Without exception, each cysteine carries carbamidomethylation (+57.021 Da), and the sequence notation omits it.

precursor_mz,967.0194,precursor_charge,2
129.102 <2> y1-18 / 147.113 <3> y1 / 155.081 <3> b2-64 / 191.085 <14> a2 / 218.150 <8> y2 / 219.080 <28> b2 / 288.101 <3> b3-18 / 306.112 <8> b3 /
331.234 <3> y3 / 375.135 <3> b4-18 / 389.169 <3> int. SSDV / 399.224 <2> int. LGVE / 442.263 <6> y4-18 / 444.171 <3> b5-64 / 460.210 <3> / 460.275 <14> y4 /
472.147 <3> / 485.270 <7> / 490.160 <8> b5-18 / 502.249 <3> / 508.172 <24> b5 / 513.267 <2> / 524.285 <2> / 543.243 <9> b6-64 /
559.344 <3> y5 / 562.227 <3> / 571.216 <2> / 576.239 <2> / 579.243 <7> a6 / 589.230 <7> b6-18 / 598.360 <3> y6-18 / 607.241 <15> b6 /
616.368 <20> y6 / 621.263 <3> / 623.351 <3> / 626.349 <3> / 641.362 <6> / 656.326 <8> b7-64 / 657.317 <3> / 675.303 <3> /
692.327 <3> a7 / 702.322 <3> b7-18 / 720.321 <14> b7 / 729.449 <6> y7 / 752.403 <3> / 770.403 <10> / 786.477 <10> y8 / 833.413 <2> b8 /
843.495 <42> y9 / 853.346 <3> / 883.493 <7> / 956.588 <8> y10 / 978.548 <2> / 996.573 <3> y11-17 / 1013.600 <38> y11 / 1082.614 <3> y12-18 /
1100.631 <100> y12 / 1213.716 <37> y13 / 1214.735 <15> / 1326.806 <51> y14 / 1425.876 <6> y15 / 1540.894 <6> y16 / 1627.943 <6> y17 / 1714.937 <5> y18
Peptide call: M[+15.9949]ASSDVLISGLGGLGVEIAK
Confidence: very strong
Mods: oxidation on M1
Elemental formula: C83H145N21O29S
Bonds covered: 18 of 19
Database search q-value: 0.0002
Protein match: E1 ubiquitin-activating enzyme (LOC113501820, A0A7E5WEQ8)
Position in protein: 63-82
Protein's organism: Trichoplusia ni

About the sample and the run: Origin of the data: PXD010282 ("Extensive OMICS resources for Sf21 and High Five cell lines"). The study's record names Spodoptera frugiperda and Trichoplusia ni. Sample details: strain: High Five; material: cells; extract: tryptic peptides, high pH reversed-phase prefractionated; method: MaxQuant Andromeda peak list, HCD FTMS. The proteins underwent trypsin digestion. These are deconvoluted peaks, so an ion of higher charge, the precursor included, can appear at its 1+ m/z.